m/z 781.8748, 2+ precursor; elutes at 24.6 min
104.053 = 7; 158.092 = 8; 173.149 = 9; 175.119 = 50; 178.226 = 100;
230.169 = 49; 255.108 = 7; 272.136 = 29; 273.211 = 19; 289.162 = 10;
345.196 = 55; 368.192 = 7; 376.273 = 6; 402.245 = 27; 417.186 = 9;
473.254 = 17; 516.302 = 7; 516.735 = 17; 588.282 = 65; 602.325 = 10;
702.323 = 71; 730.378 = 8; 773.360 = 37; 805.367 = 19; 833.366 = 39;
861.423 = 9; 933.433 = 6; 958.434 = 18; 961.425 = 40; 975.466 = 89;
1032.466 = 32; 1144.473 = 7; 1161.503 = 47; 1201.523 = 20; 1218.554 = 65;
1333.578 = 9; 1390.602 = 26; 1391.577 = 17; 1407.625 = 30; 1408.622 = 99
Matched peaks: 104.05 -> imm(M); 158.09 -> y1-NH3; 175.12 -> y1; 230.17 -> intact tag; 272.14 -> y2-NH3; 289.16 -> y2; 345.20 -> b1; 402.25 -> y3; 473.25 -> b2; 588.28 -> b3; 602.33 -> y5; 702.32 -> b4; 730.38 -> y6; 773.36 -> parent-NH3^2; 805.37 -> a5; 833.37 -> b5; 861.42 -> y7; 933.43 -> a6; 958.43 -> y8-NH3; 961.43 -> b6; 975.47 -> y8; 1032.47 -> b7; 1144.47 -> b8-NH3; 1161.50 -> b8; 1201.52 -> y10-NH3; 1218.55 -> y10
First choice: (tmt)-DQDNMQAELNR 0.99
Modified residues: a TMT 6/10/11-plex tag on the N-terminus
Formula: C59[13C]4H104N19[15N]O24S
Bonds covered: 10 of 10
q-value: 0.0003
Organism: Rattus norvegicus
Measured neutral mass: 1561.735 Da
Stretches of unproven order: none

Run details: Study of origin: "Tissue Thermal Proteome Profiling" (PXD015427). The sample was prepared from Rattus norvegicus. Enzyme: trypsin. Precursors were fragmented using HCD; instrument: Q Exactive.